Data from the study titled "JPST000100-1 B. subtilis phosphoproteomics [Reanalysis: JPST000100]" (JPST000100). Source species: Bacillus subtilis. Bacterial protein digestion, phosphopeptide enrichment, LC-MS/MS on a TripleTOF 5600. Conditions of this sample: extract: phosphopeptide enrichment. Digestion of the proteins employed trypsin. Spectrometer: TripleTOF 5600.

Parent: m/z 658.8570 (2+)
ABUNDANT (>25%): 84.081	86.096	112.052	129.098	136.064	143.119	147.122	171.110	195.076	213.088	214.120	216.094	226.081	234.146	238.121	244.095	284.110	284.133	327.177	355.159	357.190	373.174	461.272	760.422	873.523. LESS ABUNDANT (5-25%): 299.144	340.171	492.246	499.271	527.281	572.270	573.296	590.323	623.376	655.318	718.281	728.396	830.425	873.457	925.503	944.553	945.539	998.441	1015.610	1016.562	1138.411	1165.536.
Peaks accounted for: 234.15 [y2+ +SK]; 461.27 [y4+ +NI]; 590.32 [y5+ +E]; 760.42 [y7+ +GI]; 873.52 [y8+ +L]; 944.55 [y9+ +A]; 373.17 [b4+]; 573.30 [y5-NH3+]; 213.09 [b2-H2O+]; 355.16 [b4-H2O+]; 214.12 [int(AAA)]; 84.08 [Imm-K-NH3]; 86.10 [Imm-L/I]
Candidate: ETAAALGIENISK
Assignment confidence: 90%
Modified residues: none
Mass error: +0.8 ppm
Matched intensity: 34%
Taxon: Bacillus subtilis
Precursor neutral mass: 1315.699 Da